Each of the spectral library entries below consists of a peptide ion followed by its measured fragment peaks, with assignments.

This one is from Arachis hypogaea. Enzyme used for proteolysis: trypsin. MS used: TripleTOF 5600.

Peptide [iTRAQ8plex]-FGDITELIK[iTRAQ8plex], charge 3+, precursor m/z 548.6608
110.073[207]
136.080[172]
141.101[207]
143.105[240]
145.104[223]
147.114[224]
161.113[206]
191.103[187]
201.183[672]
203.184[262]
219.194[517]
221.199[242]
222.122[277]
259.096[171]
261.101[223]
266.104[189]
266.117[293]
267.111[210]
299.159[326]
304.229[240]
305.205[172]
305.218[259]
320.130[157]
344.159[119]
365.206[190]
376.244[120]
383.159[173]
384.154[170]
384.179[120]
385.165[535]
385.180[535]
410.729[120]
418.274[121]
418.295[448]
418.318[121]
451.299[172]
451.317[999] y1
452.263[136]
452.282[206] b1
508.343[167]
509.294[227] b2
518.279[108]
519.350[120]
552.340[154]
564.386[417]
564.422[171]
623.331[224]
624.318[708]
624.338[740] b3
654.342[170]
662.421[153]
677.484[158] y3
693.424[260]
693.458[224]
694.446[313]
736.392[119]
737.392[413]
820.424[240]
820.474[155]
838.457[210] b5
866.495[162]
949.478[154] b6-18
967.479[311]
967.518[190] b6
Est. probability: 0.99

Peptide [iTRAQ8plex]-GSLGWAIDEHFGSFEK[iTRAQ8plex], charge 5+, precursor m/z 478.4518
103.059[145]
110.074[597]
130.067[407]
132.083[518]
138.039[97]
143.104[131]
145.108[200]
147.111[131]
157.136[152]
159.094[999] imm W
169.079[103]
170.063[270]
187.090[388]
201.184[503]
205.191[139]
216.117[298]
219.196[270]
221.107[138]
244.108[194]
249.096[146]
257.142[138]
267.111[193]
285.137[138]
305.210[103] whole tag
305.217[283]
324.154[75]
361.236[85]
362.233[697] b1
364.130[117]
365.116[89]
382.129[125]
382.147[98]
383.139[76]
414.185[69]
419.251[117]
421.270[408] a2
430.256[83]
431.254[546] b2-18
449.260[711] b2
449.282[167]
451.301[76]
451.318[408] y1
467.224[70] y9^3
496.273[119]
534.347[105] a3
538.265[82]
544.333[131] b3-18
562.331[83]
562.365[138]
567.279[97]
567.312[320]
580.365[90] y2
601.368[83] b4-18
618.367[82]
619.356[160]
619.386[242]
673.268[69]
680.375[75]
682.380[215]
805.467[82] b5
839.363[76]
871.453[83]
876.483[86] b6
1018.536[75] y6
Est. probability: 0.99